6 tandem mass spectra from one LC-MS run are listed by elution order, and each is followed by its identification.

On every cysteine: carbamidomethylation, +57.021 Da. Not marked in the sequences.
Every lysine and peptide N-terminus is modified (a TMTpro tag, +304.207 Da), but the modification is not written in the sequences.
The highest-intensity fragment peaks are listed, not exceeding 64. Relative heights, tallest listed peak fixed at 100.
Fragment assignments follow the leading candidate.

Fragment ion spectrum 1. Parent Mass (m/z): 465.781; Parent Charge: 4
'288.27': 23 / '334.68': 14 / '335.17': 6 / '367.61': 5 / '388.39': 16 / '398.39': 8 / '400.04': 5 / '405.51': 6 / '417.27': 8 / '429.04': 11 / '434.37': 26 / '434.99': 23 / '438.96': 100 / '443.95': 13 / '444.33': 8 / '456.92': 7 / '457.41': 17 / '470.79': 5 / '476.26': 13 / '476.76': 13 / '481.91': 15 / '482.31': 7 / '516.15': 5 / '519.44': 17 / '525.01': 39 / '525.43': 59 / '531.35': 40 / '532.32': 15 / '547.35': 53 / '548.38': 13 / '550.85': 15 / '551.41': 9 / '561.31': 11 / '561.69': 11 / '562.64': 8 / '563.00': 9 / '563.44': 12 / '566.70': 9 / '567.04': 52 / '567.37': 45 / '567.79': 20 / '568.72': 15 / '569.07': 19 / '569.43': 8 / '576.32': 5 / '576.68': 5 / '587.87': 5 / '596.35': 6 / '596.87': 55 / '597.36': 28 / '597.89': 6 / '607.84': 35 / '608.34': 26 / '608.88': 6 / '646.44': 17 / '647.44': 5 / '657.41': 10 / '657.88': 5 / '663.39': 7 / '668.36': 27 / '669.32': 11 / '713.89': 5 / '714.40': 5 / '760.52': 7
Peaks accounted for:
| m/z | ion |
|---|---|
| 288.27 | y2 |
| 417.27 | y3 |
| 531.35 | y4 |
| 668.36 | y5 |
| 334.68 | y5++ |
| 550.85 | y6++ |
| 607.84 | y7++ |
| 657.41 | y8++ |
| 438.96 | y8+++ |
| 434.37 | b1 |
| 547.35 | b2 |
| 646.44 | b3 |
| 760.52 | b4 |
| 596.87 | b5++ |
| 525.01 | b8+++ |
| 532.32 | y4 M+1 |
| 548.38 | b2 M+1 |
| 647.44 | b3 M+1 |
| 669.32 | y5 M+1 |
Sequence: EIVNKHNELR, secure, 99%
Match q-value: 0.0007
Residues the ladder does not order: L9-R10

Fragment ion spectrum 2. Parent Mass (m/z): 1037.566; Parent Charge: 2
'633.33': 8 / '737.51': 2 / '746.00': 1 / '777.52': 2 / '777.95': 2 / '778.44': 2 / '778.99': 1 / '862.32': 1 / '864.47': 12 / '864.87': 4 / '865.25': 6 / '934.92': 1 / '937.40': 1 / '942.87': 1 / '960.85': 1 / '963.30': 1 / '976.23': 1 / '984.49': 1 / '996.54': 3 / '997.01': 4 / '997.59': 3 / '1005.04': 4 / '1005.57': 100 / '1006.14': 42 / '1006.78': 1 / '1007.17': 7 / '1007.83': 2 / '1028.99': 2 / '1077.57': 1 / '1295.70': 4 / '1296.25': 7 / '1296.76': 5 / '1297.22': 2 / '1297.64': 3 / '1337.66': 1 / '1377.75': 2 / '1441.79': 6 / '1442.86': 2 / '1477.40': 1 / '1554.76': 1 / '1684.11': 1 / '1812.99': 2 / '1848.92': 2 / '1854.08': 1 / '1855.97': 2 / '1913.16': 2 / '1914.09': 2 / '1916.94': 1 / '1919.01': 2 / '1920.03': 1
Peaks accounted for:
| m/z | ion |
|---|---|
| 633.33 | y5 |
| 737.51 | b1 |
| 997.59 | b3 |
| 1441.79 | b7 |
| 777.95 | b8++ |
| 1812.99 | b10 |
| 1442.86 | b7 M+1 |
Sequence: KLM[+15.9949]NTNDLEESR, probable, 90%
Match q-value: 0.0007
Species: Macaca mulatta
Residues the ladder does not order: L2-M3, N4-D7, S11-R12

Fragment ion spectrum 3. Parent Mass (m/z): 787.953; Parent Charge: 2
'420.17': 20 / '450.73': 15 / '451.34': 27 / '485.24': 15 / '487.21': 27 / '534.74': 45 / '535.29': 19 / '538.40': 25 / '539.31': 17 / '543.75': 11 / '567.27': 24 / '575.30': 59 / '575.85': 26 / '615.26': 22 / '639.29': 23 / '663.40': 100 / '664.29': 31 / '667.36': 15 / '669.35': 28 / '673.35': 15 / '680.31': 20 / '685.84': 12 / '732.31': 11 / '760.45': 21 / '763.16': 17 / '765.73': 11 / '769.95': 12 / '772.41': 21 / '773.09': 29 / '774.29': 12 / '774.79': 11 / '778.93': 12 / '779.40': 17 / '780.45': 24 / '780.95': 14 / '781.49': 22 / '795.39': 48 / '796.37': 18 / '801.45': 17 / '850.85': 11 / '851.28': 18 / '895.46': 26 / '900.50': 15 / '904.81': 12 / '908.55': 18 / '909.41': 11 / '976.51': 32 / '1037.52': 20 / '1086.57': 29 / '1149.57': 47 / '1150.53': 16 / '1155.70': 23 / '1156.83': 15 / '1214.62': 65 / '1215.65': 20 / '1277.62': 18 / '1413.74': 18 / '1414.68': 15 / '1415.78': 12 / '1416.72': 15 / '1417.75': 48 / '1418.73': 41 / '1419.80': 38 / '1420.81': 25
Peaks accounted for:
| m/z | ion |
|---|---|
| 451.34 | y1 |
| 538.40 | y2 |
| 667.36 | y3 |
| 780.45 | y4 |
| 895.46 | y5 |
| 1155.70 | y7 |
| 420.17 | b1 |
| 567.27 | b2 |
| 680.31 | b3 |
| 795.39 | b4 |
| 908.55 | b5 |
| 1037.52 | b6 |
| 778.93 | precursor-H2O++ |
| 796.37 | b4 M+1 |
| 909.41 | b5 M+1 |
| 1156.83 | y7 M+1 |
Sequence: DFIDIESK, secure, 99%
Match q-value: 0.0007
Residues the ladder does not order: none

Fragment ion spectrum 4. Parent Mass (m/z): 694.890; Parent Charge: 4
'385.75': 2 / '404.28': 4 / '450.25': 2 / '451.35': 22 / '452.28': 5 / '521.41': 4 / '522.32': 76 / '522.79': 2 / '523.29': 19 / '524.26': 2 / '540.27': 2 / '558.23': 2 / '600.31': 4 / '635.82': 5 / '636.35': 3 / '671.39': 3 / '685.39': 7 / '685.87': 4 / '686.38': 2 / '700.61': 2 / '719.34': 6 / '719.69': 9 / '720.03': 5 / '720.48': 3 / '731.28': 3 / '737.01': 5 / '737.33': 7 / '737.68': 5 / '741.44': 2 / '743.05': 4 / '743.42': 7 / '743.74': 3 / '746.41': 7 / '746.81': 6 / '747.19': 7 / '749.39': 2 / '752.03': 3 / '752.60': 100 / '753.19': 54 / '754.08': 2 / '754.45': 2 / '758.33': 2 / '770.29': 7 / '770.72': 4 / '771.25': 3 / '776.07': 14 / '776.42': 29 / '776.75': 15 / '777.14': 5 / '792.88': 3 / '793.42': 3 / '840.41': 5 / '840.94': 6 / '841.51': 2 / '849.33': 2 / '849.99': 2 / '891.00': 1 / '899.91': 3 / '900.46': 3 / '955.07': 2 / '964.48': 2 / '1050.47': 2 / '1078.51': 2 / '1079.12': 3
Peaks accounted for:
| m/z | ion |
|---|---|
| 451.35 | y1 |
| 522.32 | y2 |
| 793.42 | y5 |
| 404.28 | b1 |
| 600.31 | b3 |
| 671.39 | b4 |
| 685.39 | b11++ |
| 776.42 | y5-NH3 |
| 752.60 | b5-H2O or b20+++ |
| 452.28 | y1 M+1 |
Sequence: VPVAVQGEDAVQSLTQGDGVAK, probable, 90%
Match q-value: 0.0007
Residues the ladder does not order: P2-V3, V5-V11, Q12-G17, D18-V20

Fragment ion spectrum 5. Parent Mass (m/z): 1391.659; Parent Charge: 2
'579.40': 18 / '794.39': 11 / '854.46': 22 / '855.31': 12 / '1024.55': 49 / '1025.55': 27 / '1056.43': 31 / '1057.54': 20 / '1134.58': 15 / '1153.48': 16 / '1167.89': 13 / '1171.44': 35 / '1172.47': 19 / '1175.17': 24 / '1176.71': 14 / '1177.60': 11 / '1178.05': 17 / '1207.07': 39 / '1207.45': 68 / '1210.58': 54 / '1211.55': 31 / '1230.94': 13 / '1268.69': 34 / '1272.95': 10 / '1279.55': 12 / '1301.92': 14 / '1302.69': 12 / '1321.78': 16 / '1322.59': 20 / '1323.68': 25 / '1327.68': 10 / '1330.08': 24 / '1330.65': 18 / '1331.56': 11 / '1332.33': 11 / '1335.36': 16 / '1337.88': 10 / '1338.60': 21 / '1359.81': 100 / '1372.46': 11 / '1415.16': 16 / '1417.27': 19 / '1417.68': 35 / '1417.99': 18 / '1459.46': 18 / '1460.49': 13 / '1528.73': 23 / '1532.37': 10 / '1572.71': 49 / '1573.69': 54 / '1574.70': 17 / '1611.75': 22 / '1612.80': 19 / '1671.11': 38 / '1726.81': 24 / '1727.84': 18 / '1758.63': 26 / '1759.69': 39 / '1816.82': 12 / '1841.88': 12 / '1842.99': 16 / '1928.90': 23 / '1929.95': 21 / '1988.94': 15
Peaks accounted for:
| m/z | ion |
|---|---|
| 579.40 | y2 |
| 854.46 | y4 |
| 1024.55 | y6 |
| 1210.58 | y7 |
| 1323.68 | y8 |
| 1611.75 | y10 |
| 1726.81 | y11 |
| 1841.88 | y12 |
| 1988.94 | y13 |
| 794.39 | b4 |
| 1056.43 | b6 |
| 1171.44 | b7 |
| 1331.56 | b8 |
| 1459.46 | b9 |
| 1572.71 | b10 |
| 1758.63 | b11 |
| 1928.90 | b13 |
| 1153.48 | b7-H2O |
| 855.31 | y4 M+1 |
| 1025.55 | y6 M+1 |
| 1057.54 | b6 M+1 |
| 1172.47 | b7 M+1 |
| 1211.55 | y7 M+1 |
| 1460.49 | b9 M+1 |
| 1573.69 | b10 M+1 |
| 1612.80 | y10 M+1 |
| 1727.84 | y11 M+1 |
| 1842.99 | y12 M+1 |
| 1929.95 | b13 M+1 |
Sequence: TCVEFDDCQIWGICDQK, secure, 99%
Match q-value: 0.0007
Residues the ladder does not order: T1-E4, G12-I13, C14-D15, Q16-K17

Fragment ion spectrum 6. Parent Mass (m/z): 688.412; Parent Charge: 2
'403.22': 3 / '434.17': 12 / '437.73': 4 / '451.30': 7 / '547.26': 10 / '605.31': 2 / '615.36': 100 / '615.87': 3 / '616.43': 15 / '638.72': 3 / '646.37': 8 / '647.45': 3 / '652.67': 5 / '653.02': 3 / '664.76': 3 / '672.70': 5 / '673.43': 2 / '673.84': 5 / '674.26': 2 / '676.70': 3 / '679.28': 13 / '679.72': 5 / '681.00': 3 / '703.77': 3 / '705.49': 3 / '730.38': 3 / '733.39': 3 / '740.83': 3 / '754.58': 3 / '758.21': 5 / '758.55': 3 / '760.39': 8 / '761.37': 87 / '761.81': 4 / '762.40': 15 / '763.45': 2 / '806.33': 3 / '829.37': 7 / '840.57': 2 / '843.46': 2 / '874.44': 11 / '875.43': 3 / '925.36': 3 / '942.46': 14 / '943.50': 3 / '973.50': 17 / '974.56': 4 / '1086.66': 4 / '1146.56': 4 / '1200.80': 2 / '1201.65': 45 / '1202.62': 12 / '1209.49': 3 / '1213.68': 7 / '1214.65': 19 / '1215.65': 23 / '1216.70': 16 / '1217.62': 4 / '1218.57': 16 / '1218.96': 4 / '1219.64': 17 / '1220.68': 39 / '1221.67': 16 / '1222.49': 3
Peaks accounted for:
| m/z | ion |
|---|---|
| 403.22 | y3 |
| 615.36 | y5 |
| 730.38 | y6 |
| 829.37 | y7 |
| 942.46 | y8 |
| 434.17 | b1 |
| 547.26 | b2 |
| 646.37 | b3 |
| 761.37 | b4 |
| 874.44 | b5 |
| 973.50 | b6 |
| 1086.66 | b7 |
| 1201.65 | b8 |
| 733.39 | a4 |
| 679.28 | precursor-H2O++ |
| 647.45 | b3 M+1 |
| 875.43 | b5 M+1 |
| 943.50 | y8 M+1 |
| 974.56 | b6 M+1 |
| 1202.62 | b8 M+1 |
Sequence: EIVDLVLDR, secure, 99%
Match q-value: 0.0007
Residues the ladder does not order: none

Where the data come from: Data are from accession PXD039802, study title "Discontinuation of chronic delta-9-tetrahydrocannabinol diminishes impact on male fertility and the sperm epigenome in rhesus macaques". Organism of origin: Macaca mulatta. Sample conditions: run type: fraction series; material: seminal fluid; mixed conditions: pre-THC, moderate THC, heavy THC and post-discontinuation samples plus pooled reference. Protease for the digest: trypsin. Data were collected on Orbitrap Fusion. MS2 resolution: low (0.5 m/z tolerance).